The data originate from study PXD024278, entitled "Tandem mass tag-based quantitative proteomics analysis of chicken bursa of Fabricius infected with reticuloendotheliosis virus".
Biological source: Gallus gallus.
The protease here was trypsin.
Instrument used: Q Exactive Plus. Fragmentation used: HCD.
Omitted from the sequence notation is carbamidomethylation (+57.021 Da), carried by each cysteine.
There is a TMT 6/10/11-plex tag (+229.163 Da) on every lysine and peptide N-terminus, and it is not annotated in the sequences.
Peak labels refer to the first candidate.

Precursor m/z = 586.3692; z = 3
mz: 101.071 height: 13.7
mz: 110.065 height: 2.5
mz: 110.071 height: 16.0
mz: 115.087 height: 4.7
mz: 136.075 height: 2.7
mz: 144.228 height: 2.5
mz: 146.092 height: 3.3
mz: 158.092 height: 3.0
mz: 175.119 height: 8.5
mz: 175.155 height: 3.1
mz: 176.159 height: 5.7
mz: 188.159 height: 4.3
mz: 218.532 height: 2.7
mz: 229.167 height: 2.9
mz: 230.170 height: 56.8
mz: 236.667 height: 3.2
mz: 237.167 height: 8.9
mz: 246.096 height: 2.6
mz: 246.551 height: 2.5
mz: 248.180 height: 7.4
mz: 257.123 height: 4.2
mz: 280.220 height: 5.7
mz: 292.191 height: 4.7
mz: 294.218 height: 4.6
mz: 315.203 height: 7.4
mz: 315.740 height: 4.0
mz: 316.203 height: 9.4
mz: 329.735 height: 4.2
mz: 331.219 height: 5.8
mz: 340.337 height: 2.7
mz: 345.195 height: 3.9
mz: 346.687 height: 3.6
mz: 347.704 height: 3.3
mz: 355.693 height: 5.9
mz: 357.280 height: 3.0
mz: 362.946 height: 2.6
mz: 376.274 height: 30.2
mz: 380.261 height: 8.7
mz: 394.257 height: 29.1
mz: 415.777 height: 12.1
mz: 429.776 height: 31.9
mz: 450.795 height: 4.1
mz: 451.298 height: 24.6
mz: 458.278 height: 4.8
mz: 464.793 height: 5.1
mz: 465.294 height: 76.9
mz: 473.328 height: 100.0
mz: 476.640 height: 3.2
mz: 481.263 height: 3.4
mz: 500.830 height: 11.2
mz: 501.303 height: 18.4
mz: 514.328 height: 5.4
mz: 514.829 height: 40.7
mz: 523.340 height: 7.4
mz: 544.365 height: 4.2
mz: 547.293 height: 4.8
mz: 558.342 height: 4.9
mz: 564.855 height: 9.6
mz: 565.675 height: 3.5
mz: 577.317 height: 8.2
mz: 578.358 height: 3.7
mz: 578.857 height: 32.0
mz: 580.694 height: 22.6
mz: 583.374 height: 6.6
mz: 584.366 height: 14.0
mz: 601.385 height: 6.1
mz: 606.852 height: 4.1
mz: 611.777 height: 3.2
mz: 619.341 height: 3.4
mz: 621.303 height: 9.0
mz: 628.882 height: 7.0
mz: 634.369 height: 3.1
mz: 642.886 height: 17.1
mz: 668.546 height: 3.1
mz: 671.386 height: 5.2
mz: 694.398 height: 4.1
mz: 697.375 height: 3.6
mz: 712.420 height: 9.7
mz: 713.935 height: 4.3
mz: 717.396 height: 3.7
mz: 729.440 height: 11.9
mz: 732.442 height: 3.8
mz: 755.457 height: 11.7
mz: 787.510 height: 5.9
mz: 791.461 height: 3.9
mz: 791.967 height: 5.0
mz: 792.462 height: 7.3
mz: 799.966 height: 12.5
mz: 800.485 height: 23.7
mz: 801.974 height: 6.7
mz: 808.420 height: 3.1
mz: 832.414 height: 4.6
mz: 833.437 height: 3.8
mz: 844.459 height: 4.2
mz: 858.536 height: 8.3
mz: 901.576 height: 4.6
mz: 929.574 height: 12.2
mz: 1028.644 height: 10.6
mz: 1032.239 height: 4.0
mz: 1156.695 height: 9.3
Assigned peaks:
101.071: imm(Q)
230.170: tag ion
237.167: y2^2
257.123: internal QQ
294.218: b1^2
329.735: b2^2
376.274: y1
394.257: b3^2
429.776: b4^2
465.294: b5^2
473.328: y2
514.829: b6^2
577.317: y9-NH3^2
578.857: b7^2
580.694: precursor-NH3^3
583.374: y3-H2O
584.366: y3-NH3
601.385: y3
634.369: b8-NH3^2
642.886: b8^2
712.420: y4-NH3
729.440: y4
787.510: b3
858.536: b4
929.574: b5
1028.644: b6
1156.695: b7
Call: KAEAAVQQPK
Match probability: 99%
PTMs: only the fixed ones
Monoisotopic mass: 1756.0816 Da
Observed mass: 1756.086 Da